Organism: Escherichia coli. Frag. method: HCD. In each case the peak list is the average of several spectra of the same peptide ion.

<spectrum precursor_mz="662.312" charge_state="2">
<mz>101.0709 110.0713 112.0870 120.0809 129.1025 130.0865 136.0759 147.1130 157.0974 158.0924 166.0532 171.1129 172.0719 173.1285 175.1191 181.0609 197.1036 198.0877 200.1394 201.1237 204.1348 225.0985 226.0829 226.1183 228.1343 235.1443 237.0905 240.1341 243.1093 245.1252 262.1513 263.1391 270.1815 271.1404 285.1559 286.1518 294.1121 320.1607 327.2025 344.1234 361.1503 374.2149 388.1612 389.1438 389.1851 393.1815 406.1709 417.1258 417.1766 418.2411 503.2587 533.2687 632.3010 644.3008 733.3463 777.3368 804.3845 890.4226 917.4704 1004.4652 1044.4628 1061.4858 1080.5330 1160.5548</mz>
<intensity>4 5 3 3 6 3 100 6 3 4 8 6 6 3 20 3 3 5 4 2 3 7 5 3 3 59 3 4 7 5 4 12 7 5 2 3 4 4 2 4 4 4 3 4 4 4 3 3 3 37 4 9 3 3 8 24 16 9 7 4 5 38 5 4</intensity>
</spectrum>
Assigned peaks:
175.1191: y1
374.2149: y3
503.2587: y4
632.3010: y5
733.3463: y6
804.3845: y7
917.4704: y8
1080.5330: y9
158.0924: y1-NH3
286.1518: y2-NH3
226.0829: b2-H2O
389.1438: b3-H2O
101.0709: a1
112.0870: immonium R-NH3
136.0759: immonium Y
Call: QN(deam)YLATEEAQR (0.99)
Modifications: deamidation on N2
Elemental formula: C55H86N16O22
Calculated mass: 1322.6103 Da
Bond coverage: 8 of 10